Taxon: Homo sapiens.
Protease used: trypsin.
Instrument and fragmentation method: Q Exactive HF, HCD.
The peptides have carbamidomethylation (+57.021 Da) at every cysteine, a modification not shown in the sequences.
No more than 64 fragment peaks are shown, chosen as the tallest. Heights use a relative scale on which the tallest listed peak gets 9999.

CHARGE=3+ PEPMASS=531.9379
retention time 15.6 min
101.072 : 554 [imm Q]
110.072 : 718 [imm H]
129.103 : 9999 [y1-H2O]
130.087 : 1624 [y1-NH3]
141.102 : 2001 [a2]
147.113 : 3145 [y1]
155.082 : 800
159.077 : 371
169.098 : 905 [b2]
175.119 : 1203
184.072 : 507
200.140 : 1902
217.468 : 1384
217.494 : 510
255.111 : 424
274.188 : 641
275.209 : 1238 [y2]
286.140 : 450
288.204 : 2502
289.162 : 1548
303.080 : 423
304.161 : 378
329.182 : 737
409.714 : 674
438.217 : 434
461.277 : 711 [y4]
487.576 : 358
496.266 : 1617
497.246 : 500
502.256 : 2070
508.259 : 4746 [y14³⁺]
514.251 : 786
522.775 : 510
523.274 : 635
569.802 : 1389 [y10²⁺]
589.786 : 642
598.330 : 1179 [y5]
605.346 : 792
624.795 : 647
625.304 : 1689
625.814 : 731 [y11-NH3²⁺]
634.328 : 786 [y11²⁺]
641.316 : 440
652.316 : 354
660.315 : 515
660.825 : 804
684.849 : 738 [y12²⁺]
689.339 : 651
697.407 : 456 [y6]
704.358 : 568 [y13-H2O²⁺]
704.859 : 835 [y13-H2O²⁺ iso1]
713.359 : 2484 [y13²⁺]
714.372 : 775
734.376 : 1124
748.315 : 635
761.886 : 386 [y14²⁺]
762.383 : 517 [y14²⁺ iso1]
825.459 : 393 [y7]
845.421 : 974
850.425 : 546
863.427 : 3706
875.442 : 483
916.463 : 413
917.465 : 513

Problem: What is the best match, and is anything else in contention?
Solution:
  APGTEGQQQVHGEKK 0.99